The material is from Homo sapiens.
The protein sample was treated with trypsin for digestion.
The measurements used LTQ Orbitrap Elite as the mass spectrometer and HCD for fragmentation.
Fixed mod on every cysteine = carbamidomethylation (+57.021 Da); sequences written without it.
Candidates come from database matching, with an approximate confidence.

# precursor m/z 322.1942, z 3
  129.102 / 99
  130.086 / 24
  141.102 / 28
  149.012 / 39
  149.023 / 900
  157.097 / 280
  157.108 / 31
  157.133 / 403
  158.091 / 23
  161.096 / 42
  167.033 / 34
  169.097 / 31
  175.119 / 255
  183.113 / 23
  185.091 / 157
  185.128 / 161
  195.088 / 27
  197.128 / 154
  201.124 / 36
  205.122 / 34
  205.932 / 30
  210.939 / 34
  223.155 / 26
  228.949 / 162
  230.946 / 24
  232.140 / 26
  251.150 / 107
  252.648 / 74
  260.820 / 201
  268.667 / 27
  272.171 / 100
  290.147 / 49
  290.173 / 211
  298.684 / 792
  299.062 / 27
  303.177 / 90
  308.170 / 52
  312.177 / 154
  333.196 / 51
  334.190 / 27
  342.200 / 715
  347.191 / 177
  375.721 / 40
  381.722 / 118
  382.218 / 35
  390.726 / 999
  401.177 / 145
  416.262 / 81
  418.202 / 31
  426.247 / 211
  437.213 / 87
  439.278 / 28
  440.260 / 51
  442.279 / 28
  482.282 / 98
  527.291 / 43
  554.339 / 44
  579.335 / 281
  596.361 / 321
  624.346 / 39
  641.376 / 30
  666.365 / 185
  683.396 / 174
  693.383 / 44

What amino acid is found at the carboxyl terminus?
That is arginine (R).

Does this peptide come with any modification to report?
Modifications to report: none.

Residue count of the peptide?
9 residues.

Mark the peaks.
{"141.102": "internal AP-CO", "157.097": "internal PS-CO", "157.108": "y1-H2O", "157.133": "a2", "158.091": "y1-NH3", "169.097": "internal AP", "175.119": "y1", "185.091": "internal PS", "185.128": "b2", "260.820": "y7(3+)", "272.171": "y2", "290.173": "y5-NH3(2+)", "298.684": "y5(2+)", "333.196": "y6-H2O(2+)", "342.200": "y6(2+)", "381.722": "y7-H2O(2+)", "382.218": "y7-NH3(2+)", "390.726": "y7(2+)", "426.247": "y8(2+)", "482.282": "y4-NH3", "579.335": "y5-NH3", "596.361": "y5", "666.365": "y6-NH3", "683.396": "y6"}

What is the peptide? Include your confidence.
LAPSPARPR
Conf.: 0.99